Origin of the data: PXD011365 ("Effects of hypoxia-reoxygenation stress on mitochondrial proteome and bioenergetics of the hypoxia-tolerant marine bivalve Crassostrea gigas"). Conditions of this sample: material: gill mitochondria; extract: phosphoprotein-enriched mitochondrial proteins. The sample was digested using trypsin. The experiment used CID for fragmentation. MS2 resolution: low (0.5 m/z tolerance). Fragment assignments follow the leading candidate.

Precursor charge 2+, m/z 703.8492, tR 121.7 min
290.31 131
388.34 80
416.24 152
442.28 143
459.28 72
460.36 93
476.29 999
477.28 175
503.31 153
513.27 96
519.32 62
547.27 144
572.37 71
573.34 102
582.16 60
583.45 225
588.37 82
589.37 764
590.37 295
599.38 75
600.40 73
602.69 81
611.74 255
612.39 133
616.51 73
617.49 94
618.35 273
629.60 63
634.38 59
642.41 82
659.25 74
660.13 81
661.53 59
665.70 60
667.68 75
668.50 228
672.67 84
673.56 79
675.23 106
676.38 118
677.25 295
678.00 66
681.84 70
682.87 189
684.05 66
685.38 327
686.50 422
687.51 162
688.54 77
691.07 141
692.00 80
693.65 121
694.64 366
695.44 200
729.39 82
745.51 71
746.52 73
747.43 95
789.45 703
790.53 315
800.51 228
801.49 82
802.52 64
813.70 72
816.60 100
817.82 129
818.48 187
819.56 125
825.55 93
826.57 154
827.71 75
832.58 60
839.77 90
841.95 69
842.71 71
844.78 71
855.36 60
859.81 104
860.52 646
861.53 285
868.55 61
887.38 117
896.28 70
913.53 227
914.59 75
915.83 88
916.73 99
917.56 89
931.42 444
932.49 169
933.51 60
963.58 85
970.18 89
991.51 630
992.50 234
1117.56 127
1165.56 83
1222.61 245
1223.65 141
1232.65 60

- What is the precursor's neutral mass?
  The neutral mass is 1405.684 Da, from (m/z − 1.00728) × 2.

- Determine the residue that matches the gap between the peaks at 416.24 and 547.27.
  Peak-to-peak difference 131.03; matches methionine (M), residue mass 131.04.

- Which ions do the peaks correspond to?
  290.31 y2 +DR, 476.29 y3 +W, 589.37 y4 +I, 789.45 y6 +SL, 860.52 y7 +A, 991.51 y8 +M, 1165.56 y9 +C(+71.04), 583.45 y9^2, 1222.61 y10 +G, 668.50 y11^2 +L, 416.24 b4, 547.27 b5 +M, 618.35 b6 +A, 818.48 b8 +SL, 931.42 b9 +I, 1117.56 b10 +W, 1232.65 b11 +D, 459.28 y3-NH3, 572.37 y4-NH3, 685.38 y5-NH3, 800.51 b8-H2O, 913.53 b9-H2O, 388.34 a4, 519.32 a5, 694.64 parent-H2O^2, 477.28 y3 13C, 590.37 y4 13C, 790.53 y6 13C, 801.49 b8-H2O 13C, 819.56 b8 13C, 861.53 y7 13C, 914.59 b9-H2O 13C, 932.49 b9 13C, 992.50 y8 13C, 1223.65 y10 13C

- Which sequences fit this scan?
  1. ALGC(+71.04)MASLIWDR, 0.90